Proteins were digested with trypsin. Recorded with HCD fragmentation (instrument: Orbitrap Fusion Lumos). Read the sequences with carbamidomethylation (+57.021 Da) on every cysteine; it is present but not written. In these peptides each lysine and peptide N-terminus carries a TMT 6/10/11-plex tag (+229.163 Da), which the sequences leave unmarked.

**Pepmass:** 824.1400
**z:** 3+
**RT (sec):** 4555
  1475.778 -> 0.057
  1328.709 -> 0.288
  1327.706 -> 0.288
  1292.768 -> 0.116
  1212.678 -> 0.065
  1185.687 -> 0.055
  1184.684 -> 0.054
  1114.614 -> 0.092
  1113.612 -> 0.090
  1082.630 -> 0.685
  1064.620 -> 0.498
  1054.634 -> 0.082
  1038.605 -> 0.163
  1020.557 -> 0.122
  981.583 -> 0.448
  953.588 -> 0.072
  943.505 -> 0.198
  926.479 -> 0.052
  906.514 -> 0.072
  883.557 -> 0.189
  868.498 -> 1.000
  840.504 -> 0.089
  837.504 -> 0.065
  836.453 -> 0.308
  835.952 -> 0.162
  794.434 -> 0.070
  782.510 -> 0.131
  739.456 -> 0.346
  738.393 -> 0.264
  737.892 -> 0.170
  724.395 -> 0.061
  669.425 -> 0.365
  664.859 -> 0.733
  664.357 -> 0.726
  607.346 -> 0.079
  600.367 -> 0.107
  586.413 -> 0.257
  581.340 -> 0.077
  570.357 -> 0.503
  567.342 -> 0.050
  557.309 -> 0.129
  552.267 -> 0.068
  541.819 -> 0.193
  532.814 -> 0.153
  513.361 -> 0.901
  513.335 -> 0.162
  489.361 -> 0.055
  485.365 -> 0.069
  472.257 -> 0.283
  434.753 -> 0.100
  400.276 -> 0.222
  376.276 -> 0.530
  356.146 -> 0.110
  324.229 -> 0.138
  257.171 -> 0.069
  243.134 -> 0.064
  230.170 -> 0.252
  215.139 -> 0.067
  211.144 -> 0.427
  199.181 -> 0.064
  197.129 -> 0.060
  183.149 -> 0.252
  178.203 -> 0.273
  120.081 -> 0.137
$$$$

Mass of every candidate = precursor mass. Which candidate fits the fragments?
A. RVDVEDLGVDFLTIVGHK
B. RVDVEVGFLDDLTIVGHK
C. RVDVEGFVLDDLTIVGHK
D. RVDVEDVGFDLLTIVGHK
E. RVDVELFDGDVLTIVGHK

Selected: A, RVDVEDLGVDFLTIVGHK. b and y ion matches: 17 for A, 10 for B, 10 for C, 12 for D and 10 for E.

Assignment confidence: 0.99
Peak annotations: 120.081 is Imm-F; 230.170 is tag ion; 257.171 is y2^2; 376.276 is y1; 472.257 is b6^2; 513.335 is y2; 557.309 is b8^2; 570.357 is y3; 600.367 is b3; 664.357 is b10^2; 664.859 is b10^2 isotope; 669.425 is y4; 737.892 is b11^2; 738.393 is b11^2 isotope; 782.510 is y5; 794.434 is b12^2; 835.952 is b13-18^2; 836.453 is b13-18^2 isotope; 883.557 is y6; 926.479 is b6-17; 943.505 is b6; 1113.612 is b8; 1114.614 is b8 isotope; 1184.684 is a9; 1185.687 is a9 isotope; 1212.678 is b9; 1327.706 is b10; 1328.709 is b10 isotope